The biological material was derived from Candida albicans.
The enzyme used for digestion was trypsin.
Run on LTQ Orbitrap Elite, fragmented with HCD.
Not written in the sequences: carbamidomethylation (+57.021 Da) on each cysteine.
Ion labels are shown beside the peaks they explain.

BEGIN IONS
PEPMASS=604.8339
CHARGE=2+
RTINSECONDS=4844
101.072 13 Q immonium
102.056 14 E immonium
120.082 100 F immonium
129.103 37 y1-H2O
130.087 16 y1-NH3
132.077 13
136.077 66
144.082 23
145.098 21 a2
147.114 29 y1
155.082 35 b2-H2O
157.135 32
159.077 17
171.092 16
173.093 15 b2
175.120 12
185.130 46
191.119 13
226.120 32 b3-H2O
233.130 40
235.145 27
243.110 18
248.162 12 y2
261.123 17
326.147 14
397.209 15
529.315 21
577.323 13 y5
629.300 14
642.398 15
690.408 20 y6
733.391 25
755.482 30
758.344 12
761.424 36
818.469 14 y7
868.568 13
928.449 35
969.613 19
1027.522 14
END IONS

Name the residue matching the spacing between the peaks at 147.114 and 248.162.
The spacing comes out at 101.048. That corresponds to threonine (T), residue mass 101.048.

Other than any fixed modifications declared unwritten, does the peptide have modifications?
No modification to report.

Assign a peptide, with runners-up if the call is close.
ATAFQIESLTK
How sure: 99%
Other possibilities: none found

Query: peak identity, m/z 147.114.
That's y1 at m/z 147.114, in other words the last residue (K), charge 1+.